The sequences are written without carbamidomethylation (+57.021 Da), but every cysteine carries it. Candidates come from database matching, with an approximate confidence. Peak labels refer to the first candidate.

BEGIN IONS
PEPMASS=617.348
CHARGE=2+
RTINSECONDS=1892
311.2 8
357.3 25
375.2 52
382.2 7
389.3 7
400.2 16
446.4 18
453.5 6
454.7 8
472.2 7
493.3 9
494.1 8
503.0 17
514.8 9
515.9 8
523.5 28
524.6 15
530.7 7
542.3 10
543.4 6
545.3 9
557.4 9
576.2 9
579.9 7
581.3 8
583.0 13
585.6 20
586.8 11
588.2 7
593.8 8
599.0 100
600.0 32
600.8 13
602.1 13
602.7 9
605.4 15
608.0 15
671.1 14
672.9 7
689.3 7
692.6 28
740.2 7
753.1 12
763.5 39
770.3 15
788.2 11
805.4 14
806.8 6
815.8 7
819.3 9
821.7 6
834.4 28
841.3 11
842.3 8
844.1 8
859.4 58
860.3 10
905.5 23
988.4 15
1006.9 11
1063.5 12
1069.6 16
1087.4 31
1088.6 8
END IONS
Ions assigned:
375.2,y3+
446.4,y4+
545.3,y5+
763.5,y7+
834.4,y8+
905.5,y9+
1063.5,y11+
400.2,b5+
542.3,b7+
689.3,b8+
859.4,b10+
988.4,b11+
1087.4,b12+
311.2,b4-H2O+
770.3,b9-H2O+
1069.6,b12-H2O+
860.3,b10+ isotope
1088.6,b12+ isotope
Assignment: VASAAAAFVAEVK, probability 0.99
Modified residues: none
Chemical formula: C56H92N14O17
Intensity explained: 38%
Backbone bonds with an ion: 10 of 12
Source protein: Uncharacterized protein (Tb07.22O10.80, Q57XQ8)
Residues: 311-323
Neutral mass: 1232.681 Da
Order not fixed by the main ion series: V1-A2, S3-A4

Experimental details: The sample was prepared from Trypanosoma brucei. The protein sample was treated with trypsin for digestion. Instrument and fragmentation method: LTQ Orbitrap, CID. The fragment scans are low resolution (about ±0.5 m/z).